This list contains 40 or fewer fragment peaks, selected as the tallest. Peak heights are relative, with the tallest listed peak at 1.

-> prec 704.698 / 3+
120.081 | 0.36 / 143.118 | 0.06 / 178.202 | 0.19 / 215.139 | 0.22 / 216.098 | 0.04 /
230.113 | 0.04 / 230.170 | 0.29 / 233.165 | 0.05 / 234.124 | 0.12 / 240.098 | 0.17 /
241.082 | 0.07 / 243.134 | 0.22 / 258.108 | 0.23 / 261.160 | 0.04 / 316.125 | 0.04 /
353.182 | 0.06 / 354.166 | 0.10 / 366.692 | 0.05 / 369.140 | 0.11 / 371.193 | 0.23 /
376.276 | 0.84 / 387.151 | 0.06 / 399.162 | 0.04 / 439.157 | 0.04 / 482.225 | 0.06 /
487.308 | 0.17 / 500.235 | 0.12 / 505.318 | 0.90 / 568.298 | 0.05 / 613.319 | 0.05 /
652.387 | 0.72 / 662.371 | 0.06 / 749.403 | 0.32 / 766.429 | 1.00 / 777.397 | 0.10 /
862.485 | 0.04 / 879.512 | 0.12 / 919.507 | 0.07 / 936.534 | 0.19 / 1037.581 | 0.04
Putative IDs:
1. LEQELFSGGNTGINFEK[TMT6plex] (prob. 99%)
Mods: a TMT 6/10/11-plex tag on K17
Formula: C91[13C]4H147N22[15N]O31
Calculated monoisotopic mass: 2111.0738 Da
Measured neutral mass: 2111.072 Da
Fragment annotation:
120.081 | 0.36 [imm F] / 143.118 | 0.06 [unknown] / 178.202 | 0.19 [unknown] / 215.139 | 0.22 [a2] / 216.098 | 0.04 [int(NT)] /
230.113 | 0.04 [int(EQ-CO)] / 230.170 | 0.29 [intact tag] / 233.165 | 0.05 [int(LF-CO)] / 234.124 | 0.12 [unknown] / 240.098 | 0.17 [int(EQ-H2O)] /
241.082 | 0.07 [unknown] / 243.134 | 0.22 [b2] / 258.108 | 0.23 [int(EQ)] / 261.160 | 0.04 [int(LF)] / 316.125 | 0.04 [int(SGGN)] /
353.182 | 0.06 [b3-H2O] / 354.166 | 0.10 [b3-NH3] / 366.692 | 0.05 [unknown] / 369.140 | 0.11 [int(EQE-H2O)] / 371.193 | 0.23 [b3] /
376.276 | 0.84 [y1] / 387.151 | 0.06 [int(EQE)] / 399.162 | 0.04 [unknown] / 439.157 | 0.04 [unknown] / 482.225 | 0.06 [b4-H2O] /
487.308 | 0.17 [y2-H2O] / 500.235 | 0.12 [b4] / 505.318 | 0.90 [y2] / 568.298 | 0.05 [unknown] / 613.319 | 0.05 [b5] /
652.387 | 0.72 [y3] / 662.371 | 0.06 [unknown] / 749.403 | 0.32 [y4-NH3] / 766.429 | 1.00 [y4] / 777.397 | 0.10 [unknown] /
862.485 | 0.04 [y5-NH3] / 879.512 | 0.12 [y5] / 919.507 | 0.07 [y6-NH3] / 936.534 | 0.19 [y6] / 1037.581 | 0.04 [y7]

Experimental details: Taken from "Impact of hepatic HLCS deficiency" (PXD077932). The analysed material came from Mus musculus. The sample: run type: fraction series; material: liver; genotype: Hlcs floxed; time: 24 h fasted; tmt mix: eGFP-injected control and iCre-injected Hlcs liver knockout; fraction: 14. Proteins were cut into peptides with trypsin. The spectra come from Orbitrap Fusion Lumos, and fragmentation was by HCD.